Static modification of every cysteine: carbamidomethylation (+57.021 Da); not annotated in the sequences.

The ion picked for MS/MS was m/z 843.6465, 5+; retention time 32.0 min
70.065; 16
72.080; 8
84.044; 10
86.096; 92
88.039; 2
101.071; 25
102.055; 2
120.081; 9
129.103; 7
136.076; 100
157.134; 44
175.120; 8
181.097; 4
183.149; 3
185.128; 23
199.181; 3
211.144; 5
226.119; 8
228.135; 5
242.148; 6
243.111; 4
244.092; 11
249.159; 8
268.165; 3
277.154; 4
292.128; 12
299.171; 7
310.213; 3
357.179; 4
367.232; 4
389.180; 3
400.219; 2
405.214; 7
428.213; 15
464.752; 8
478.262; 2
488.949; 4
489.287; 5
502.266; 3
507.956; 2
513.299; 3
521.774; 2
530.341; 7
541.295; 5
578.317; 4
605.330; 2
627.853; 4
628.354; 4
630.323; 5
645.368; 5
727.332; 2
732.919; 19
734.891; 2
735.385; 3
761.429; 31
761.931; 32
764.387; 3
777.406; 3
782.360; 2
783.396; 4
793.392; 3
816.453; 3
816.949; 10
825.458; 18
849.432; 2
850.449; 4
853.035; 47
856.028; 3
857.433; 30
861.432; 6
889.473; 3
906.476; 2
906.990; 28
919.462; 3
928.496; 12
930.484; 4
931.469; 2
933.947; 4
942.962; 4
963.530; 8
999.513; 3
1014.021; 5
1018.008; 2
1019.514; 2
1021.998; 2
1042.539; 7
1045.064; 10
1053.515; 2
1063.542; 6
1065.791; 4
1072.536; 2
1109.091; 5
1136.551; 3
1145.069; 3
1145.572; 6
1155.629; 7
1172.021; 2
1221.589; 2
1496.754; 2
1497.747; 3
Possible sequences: {"ALNEINQFYQKFPQYLQYLYQGPIVLNPWDQVKR": "99%"}
Precursor mass error: +4.1 ppm | Intensity explained: 82% | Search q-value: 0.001 | Species: Bos taurus | Observed mass: 4213.196 Da | Residues the ladder does not order: A1-L2, N6-Q7, F8-Q10, K11-F12, P13-Q14, P23-I24, P28-W29, Q31-K33
Ions assigned: 70.07 imm. P; 72.08 imm. V; 84.04 imm. E-H2O; 86.10 imm. L/I; 88.04 imm. D; 101.07 imm. Q; 102.06 imm. E; 120.08 imm. F; 136.08 imm. Y; 157.13 a2; 175.12 y1; 183.15 internal-PI-CO; 185.13 b2; 211.14 internal-PI; 226.12 internal-PQ; 228.14 internal-LN; 242.15 internal-LQ; 243.11 internal-NQ; 244.09 internal-NE; 249.16 internal-YL-CO; 268.17 internal-GPI; 277.15 internal-YL; 292.13 internal-YQ; 299.17 b3; 310.21 internal-PIV; 357.18 internal-LNE; 367.23 internal-GPIV; 389.18 internal-PQY; 400.22 a4; 405.21 internal-QYL; 428.21 b4; 464.75 y7(2+); 488.95 y12(3+); 489.29 y12(3+) isotope; 502.27 internal-PQYL; 507.96 y13(3+); 513.30 a5; 521.77 y8(2+); 530.34 y4; 541.30 b5; 578.32 y9(2+); 627.85 y10(2+); 628.35 y10(2+) isotope; 630.32 internal-PQYLQ; 645.37 y5; 732.92 y12(2+); 761.43 y13(2+); 761.93 y13(2+) isotope; 783.40 b7; 793.39 internal-PQYLQY; 816.45 y14-H2O(2+); 816.95 y14-NH3(2+); 825.46 y14(2+); 861.43 b14(2+); 906.99 y15(2+); 928.50 y7; 942.96 b15(2+); 963.53 y16(2+); 999.51 b16(2+); 1042.54 y8; 1045.06 y17(2+); 1063.54 b17(2+); 1109.09 y18(2+); 1136.55 b18-NH3(2+); 1145.07 b18(2+); 1145.57 b18(2+) isotope; 1155.63 y9; 1221.59 b10; 1496.75 b12; 1497.75 b12 isotope

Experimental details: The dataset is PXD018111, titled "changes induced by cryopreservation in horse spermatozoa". Organism of origin: Equus caballus. Conditions of this sample: material: spermatozoa; method: UHPLC-Q-TOF MS/MS, positive mode. Proteolytic enzyme: trypsin. Fragmentation: CID.